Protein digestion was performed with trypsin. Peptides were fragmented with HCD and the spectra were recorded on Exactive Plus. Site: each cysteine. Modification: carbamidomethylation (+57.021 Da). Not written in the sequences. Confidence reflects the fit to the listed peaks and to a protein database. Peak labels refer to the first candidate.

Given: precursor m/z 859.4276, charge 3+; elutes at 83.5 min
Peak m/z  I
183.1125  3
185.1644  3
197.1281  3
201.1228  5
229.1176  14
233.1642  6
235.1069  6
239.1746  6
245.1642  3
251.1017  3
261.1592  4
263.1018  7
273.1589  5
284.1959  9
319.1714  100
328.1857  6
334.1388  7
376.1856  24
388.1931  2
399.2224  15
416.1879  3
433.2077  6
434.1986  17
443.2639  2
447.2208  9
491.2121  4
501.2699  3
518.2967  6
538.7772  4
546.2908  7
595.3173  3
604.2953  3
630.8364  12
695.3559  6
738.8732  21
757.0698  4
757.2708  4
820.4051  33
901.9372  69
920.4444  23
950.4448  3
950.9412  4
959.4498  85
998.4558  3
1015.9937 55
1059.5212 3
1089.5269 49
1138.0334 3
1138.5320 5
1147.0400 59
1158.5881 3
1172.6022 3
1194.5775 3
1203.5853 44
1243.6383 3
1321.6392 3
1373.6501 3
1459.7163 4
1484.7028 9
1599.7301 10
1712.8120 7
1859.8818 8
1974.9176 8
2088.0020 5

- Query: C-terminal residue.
  Arginine [R].

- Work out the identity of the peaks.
  y3 319.1714 | y16^2+ 959.4498 | y15^2+ 901.9372 | y19^2+ 1147.0400 | y17^2+ 1015.9937 | y18^2+ 1089.5269 | y20^2+ 1203.5853 | y14^2+ 820.4051 | int. LDF 376.1856 | y8 920.4444 | y13^2+ 738.8732 | y4 434.1986 | b4 399.2224 | int. LD 229.1176 | y11^2+ 630.8364 | b3 284.1959 | b5 546.2908 | int. DF 263.1018 | int. DF-CO 235.1069 | int. FL-CO 233.1642 | int. VLD 328.1857 | y12^2+ 695.3559 | a5 518.2967 | y19-NH3^2+ 1138.5320 | int. LD-CO 201.1228 | y16-NH3^2+ 950.9412 | int. FL 261.1592 | y9^2+ 538.7772 | y13-NH3 1459.7163 | int. DFLD 491.2121 | y9-NH3 1059.5212 | y16-H2O^2+ 950.4448 | y4-H2O 416.1879 | y19-H2O^2+ 1138.0334 | y10^2+ 595.3173 | y20-H2O^2+ 1194.5775 | y11-NH3 1243.6383 | y10-NH3 1172.6022 | int. YS 251.1017

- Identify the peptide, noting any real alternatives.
  AVLDFLDYYSEALRPFLEDSGR
Confidence: confident, 99%
Also possible: none

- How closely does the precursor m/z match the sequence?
  Using the theoretical m/z of 859.4271, one obtains an error of +0.6 ppm.

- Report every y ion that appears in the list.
  y3, y4, y8, y9, y10, y11, y12, y13, y14, y15, y16, y17, y18, y19 and y20.